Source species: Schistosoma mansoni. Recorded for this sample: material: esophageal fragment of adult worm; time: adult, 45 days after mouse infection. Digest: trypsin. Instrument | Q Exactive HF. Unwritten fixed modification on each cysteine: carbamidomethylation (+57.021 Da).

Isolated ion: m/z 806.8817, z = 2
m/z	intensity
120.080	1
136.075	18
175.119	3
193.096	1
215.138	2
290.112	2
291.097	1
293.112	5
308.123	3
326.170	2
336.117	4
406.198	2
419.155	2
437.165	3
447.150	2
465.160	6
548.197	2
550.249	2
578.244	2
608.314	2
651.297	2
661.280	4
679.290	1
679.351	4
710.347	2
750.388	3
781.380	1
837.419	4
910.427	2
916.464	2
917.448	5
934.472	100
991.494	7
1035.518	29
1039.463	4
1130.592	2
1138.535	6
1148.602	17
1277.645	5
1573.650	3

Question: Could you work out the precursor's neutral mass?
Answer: Neutral mass = 2 × (m/z − 1.00728) = 1611.749 Da.

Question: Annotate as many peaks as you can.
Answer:
175.119,y1 +R
608.314,y5
679.351,y6 +A
750.388,y7 +A
837.419,y8 +S
934.472,y9 +P
1035.518,y10 +T
1148.602,y11 +L
1277.645,y12 +E
336.117,b3 +N[+0.9840]GY
465.160,b4 +E
578.244,b5 +L
679.290,b6 +T
916.464,y9-H2O
917.448,y9-NH3
1130.592,y11-H2O
447.150,b4-H2O
661.280,b6-H2O
308.123,a3
437.165,a4
550.249,a5
651.297,a6
215.138,int LT
293.112,int YE
406.198,int YEL
120.080,imm F
136.075,imm Y

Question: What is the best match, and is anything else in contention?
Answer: N[+0.9840]GYELTPSAAANFTR 95%

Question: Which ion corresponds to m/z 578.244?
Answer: Identity of m/z 578.244: b5 - the first 5 residues (NGYEL), charge 1+.

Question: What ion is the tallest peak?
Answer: The ion observed at m/z 934.472 is y9. It represents the last 9 residues (PSAAANFTR), charge 1+.

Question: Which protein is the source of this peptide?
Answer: Proteasome subunit beta (A0A3Q0KHT5), residues 63 to 77.